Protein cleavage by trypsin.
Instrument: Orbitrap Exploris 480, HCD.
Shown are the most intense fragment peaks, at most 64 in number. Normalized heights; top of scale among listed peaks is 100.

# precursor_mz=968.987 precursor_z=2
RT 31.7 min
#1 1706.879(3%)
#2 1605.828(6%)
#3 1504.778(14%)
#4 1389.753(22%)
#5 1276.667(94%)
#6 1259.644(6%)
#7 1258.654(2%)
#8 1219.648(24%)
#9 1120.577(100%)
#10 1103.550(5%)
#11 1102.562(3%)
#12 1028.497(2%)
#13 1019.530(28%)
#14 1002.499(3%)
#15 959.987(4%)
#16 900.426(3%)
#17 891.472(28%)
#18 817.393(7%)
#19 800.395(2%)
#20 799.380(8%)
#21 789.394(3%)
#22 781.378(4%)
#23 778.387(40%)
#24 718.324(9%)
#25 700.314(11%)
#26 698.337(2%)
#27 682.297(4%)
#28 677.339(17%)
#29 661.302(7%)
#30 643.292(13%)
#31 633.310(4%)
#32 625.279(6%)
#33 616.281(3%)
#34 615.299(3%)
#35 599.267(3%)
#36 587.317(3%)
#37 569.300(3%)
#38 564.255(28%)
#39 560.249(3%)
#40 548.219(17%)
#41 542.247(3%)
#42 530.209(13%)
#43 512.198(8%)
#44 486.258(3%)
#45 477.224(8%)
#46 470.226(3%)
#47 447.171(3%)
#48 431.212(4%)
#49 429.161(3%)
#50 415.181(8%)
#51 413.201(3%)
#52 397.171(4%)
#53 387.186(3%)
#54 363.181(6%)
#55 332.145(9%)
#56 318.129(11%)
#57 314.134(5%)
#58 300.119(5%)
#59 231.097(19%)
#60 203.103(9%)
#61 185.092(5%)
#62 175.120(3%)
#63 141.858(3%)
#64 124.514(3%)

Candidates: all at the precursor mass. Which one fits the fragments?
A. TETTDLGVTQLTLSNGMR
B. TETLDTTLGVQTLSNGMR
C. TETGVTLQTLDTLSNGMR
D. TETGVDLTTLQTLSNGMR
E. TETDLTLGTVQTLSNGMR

The peptide is TETTDLGVTQLTLSNGMR (A).

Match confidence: near certain
Labelled peaks: y1 = 175.120, a2 = 203.103, b2 = 231.097, int TTD-H2O = 300.119, b3-H2O = 314.134, int TTD = 318.129, b3 = 332.145, y3 = 363.181, int TDLG = 387.186, b4-H2O = 415.181, int TTDL = 431.212, int ETTD = 447.171, y4 = 477.224, b5-H2O = 530.209, b5 = 548.219, y5 = 564.255, a6 = 633.310, b6-H2O = 643.292, b6 = 661.302, y6 = 677.339, b7-H2O = 700.314, b7 = 718.324, y7 = 778.387, a8 = 789.394, b8-H2O = 799.380, b8 = 817.393, y8 = 891.472, b9-H2O = 900.426, p-H2O++ = 959.987, y9-NH3 = 1002.499, y9 = 1019.530, b10-H2O = 1028.497, y10-H2O = 1102.562, y10-NH3 = 1103.550, y10 = 1120.577, y11 = 1219.648, y12-H2O = 1258.654, y12-NH3 = 1259.644, y12 = 1276.667, y13 = 1389.753, y14 = 1504.778, y15 = 1605.828, y16 = 1706.879